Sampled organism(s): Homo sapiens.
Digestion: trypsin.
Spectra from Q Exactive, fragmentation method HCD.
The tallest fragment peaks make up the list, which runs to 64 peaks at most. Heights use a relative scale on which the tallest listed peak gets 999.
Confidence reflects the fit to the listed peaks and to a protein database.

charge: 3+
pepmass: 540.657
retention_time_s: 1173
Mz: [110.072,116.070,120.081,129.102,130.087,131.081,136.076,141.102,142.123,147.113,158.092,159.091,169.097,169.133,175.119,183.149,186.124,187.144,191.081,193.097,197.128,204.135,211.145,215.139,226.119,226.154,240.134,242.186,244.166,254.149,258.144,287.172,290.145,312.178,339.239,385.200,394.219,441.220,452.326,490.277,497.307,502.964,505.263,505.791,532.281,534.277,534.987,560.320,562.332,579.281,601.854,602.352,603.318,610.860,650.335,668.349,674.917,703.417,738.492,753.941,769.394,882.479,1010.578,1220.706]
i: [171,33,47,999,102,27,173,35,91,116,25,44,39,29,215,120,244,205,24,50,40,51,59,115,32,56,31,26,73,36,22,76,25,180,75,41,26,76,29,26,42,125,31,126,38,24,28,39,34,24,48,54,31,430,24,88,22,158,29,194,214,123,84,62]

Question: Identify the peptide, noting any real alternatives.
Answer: {"ITGKPIKLTQVEHR": "99%"}

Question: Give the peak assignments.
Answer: immonium H at 110.072; y1-NH3 at 158.092; y1 at 175.119; int PI-CO at 183.149; int GK at 186.124; a2 at 187.144; b2-H2O at 197.128; int PI at 211.145; b2 at 215.139; int KP at 226.154; int IK at 242.186; a3 at 244.166; b3-H2O at 254.149; int TGK at 287.172; y2 at 312.178; int KPI at 339.239; y6++ at 385.200; y3 at 441.220; int PIKL at 452.326; b5 at 497.307; y13+++ at 502.964; y8++ at 505.791; precursor-NH3+++ at 534.987; y9++ at 562.332; y10-H2O++ at 601.854; y10-NH3++ at 602.352; y10++ at 610.860; y5-H2O at 650.335; y5 at 668.349; y12++ at 703.417; b7 at 738.492; y13++ at 753.941; y6 at 769.394; y7 at 882.479; y8 at 1010.578; y10 at 1220.706